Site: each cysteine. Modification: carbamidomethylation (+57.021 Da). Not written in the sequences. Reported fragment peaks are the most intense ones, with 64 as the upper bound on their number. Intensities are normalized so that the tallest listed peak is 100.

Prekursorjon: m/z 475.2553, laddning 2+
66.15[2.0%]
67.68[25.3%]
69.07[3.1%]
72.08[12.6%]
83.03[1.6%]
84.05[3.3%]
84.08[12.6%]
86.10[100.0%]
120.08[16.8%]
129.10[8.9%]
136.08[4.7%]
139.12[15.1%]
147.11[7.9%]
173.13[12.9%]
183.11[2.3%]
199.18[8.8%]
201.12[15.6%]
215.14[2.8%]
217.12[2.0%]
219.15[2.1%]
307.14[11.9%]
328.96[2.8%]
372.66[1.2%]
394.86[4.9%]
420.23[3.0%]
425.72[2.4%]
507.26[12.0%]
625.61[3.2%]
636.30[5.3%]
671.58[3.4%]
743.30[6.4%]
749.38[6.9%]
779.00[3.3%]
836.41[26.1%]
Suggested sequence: ISLESLCK
ID confidence: 99%
Calculated monoisotopic mass: 948.4950 Da
Share of listed intensity explained: 65%
Cleavages seen: 7 of 7
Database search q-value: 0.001
Measured neutral mass: 948.496 Da
Peak assignments: y1 147.11, y2 307.14, y3 420.23, y4 507.26, y5 636.30, y6 749.38, y7 836.41, b2 201.12, y1-H2O 129.10, b2-H2O 183.11, a2 173.13, imm(E-H2O) 84.05, imm(K-NH3) 84.08, imm(L/I) 86.10

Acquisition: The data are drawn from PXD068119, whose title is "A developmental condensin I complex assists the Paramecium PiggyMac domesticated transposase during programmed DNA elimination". This sample is of Paramecium tetraurelia origin. The digest was prepared with trypsin. Spectra were acquired on timsTOF Pro 2.